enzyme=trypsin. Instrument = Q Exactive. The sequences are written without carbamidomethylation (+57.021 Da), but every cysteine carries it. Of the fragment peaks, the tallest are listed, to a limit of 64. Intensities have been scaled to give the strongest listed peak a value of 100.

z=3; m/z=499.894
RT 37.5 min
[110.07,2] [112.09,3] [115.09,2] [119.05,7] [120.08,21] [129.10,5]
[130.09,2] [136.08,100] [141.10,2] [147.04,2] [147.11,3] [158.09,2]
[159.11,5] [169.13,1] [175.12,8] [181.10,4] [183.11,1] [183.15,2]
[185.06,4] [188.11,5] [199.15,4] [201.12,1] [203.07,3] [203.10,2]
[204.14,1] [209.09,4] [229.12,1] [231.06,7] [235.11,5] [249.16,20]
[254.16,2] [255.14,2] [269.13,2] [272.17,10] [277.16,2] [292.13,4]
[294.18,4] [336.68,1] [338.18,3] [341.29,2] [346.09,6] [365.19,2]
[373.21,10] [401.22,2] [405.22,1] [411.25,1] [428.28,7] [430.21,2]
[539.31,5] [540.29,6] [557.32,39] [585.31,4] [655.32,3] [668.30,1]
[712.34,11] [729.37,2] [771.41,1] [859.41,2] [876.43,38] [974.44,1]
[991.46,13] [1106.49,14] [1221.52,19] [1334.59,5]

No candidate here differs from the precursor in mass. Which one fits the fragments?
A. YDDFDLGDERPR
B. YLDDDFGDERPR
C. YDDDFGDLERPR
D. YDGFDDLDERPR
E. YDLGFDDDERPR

It is B, YLDDDFGDERPR.

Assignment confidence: 99%
Fragment annotation:
- 175.12: y(1)
- 272.17: y(2)
- 428.28: y(3)
- 557.32: y(4)
- 336.68: y(5)++
- 729.37: y(6)
- 365.19: y(6)++
- 876.43: y(7)
- 991.46: y(8)
- 1106.49: y(9)
- 1221.52: y(10)
- 1334.59: y(11)
- 277.16: b(2)
- 158.09: y(1)-NH3
- 254.16: y(2)-H2O
- 255.14: y(2)-NH3
- 411.25: y(3)-NH3
- 539.31: y(4)-H2O
- 540.29: y(4)-NH3
- 655.32: y(5)-NH3
- 712.34: y(6)-NH3
- 859.41: y(7)-NH3
- 430.21: y(7)-NH3++
- 974.44: y(8)-NH3
- 249.16: a(2)
- 201.12: internal LD-CO
- 203.07: internal DD-CO
- 229.12: internal LD
- 231.06: internal DD
- 346.09: internal DDD
- 112.09: imm. R-NH3
- 120.08: imm. F
- 136.08: imm. Y